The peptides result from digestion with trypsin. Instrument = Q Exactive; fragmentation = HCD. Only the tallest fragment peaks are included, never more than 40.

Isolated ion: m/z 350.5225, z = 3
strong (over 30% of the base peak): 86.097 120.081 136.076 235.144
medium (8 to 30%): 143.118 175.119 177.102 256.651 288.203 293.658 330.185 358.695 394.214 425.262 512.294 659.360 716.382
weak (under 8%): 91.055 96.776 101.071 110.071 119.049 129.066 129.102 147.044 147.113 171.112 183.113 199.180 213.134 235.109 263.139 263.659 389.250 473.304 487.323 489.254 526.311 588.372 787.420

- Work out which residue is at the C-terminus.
  Arginine (R).

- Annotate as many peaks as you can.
  86.097 = imm L/I; 101.071 = int. AG-CO; 110.071 = imm H; 120.081 = imm F; 129.066 = int. AG; 136.076 = imm Y; 143.118 = int. VA-CO; 171.112 = int. VA; 175.119 = y1; 213.134 = y3^2+; 235.109 = int. FS; 235.144 = a2; 256.651 = y4^2+; 263.139 = b2; 288.203 = y2; 330.185 = y5^2+; 358.695 = y6^2+; 394.214 = y7^2+; 425.262 = y3; 512.294 = y4; 659.360 = y5; 716.382 = y6; 787.420 = y7

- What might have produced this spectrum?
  {"YVAGFSHLR": "99%"}